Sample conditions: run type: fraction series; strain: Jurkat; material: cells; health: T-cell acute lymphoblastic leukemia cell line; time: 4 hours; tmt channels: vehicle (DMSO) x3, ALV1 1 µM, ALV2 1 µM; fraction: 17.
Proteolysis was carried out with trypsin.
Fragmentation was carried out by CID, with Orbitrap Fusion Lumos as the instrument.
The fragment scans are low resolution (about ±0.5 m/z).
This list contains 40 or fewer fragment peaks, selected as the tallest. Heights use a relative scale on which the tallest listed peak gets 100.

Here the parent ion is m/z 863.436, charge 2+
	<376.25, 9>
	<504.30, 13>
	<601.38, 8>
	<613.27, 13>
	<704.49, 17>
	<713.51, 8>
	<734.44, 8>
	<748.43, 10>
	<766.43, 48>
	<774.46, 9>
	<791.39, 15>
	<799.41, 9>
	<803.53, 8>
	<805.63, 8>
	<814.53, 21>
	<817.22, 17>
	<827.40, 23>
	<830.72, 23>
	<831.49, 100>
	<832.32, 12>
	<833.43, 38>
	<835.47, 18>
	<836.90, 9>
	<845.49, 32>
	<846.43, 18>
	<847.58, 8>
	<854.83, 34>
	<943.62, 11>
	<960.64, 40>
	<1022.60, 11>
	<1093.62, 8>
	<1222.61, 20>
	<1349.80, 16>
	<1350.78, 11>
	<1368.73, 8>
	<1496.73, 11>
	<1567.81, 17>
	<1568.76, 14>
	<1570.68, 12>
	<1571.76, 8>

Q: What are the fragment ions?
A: 376.25 y1 +K(tmt) | 504.30 y2 +Q | 704.49 y4 +AE | 960.64 y6 +QQ | 1349.80 y9 +NC(cam)D | 766.43 b4 | 1022.60 b6 +QQ | 1093.62 b7 +A | 1222.61 b8 +E | 814.53 y5-18 | 943.62 y6-17 | 748.43 b4-18 | 854.83 precursor-18^2

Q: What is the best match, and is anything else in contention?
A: (tmt)-FNC(cam)DQQAEQK(tmt)
Reliability: confident, 99%
Could also be: none close

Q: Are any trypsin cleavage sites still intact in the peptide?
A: Zero missed sites.

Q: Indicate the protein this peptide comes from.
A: Capping protein-inhibiting regulator of actin dynamics (CRACD, Q6ZU35), residues 858 to 867.